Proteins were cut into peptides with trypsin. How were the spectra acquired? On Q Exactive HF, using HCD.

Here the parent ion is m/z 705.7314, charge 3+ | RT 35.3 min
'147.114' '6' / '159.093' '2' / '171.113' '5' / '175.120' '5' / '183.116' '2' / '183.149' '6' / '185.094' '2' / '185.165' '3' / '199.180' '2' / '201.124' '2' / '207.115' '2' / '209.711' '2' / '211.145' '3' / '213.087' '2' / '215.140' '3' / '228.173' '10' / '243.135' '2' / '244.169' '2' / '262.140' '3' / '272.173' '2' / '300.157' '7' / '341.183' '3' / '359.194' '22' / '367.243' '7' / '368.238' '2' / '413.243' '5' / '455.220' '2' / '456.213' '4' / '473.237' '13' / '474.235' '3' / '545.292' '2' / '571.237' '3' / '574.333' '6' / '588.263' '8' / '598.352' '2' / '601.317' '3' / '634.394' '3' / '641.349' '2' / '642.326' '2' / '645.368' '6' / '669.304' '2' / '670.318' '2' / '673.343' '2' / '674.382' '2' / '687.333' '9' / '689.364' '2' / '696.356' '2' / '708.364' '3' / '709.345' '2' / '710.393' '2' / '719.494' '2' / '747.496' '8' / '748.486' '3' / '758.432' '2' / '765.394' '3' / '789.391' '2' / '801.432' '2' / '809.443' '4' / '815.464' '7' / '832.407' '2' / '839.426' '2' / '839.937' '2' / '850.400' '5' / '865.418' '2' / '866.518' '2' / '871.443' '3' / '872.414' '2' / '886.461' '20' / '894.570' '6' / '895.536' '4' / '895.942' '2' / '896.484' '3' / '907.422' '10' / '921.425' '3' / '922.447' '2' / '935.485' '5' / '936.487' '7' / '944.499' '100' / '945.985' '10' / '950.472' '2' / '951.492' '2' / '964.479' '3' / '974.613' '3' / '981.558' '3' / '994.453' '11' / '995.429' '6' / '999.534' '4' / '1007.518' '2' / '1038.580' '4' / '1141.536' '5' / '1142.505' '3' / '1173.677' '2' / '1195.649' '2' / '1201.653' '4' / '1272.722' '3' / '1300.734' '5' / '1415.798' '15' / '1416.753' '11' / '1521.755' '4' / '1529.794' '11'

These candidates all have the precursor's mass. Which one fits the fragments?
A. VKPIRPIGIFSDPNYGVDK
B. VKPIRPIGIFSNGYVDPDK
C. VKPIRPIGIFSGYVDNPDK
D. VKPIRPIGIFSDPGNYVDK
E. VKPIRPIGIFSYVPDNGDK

The answer is C, VKPIRPIGIFSGYVDNPDK.

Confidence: very strong
Labelled peaks: 147.114 = y(1), 262.140 = y(2), 359.194 = y(3), 473.237 = y(4), 588.263 = y(5), 687.333 = y(6), 850.400 = y(7), 907.422 = y(8), 994.453 = y(9), 1141.536 = y(10), 1521.755 = y(14), 839.426 = y(15)++, 944.499 = y(17)++, 228.173 = b(2), 341.183 = y(3)-H2O, 455.220 = y(4)-H2O, 456.213 = y(4)-NH3, 571.237 = y(5)-NH3, 670.318 = y(6)-NH3, 935.485 = y(17)-H2O++, 999.534 = y(18)-H2O++, 211.145 = b(2)-NH3, 171.113 = int(IG), 185.094 = int(PD-CO), 213.087 = int(PD)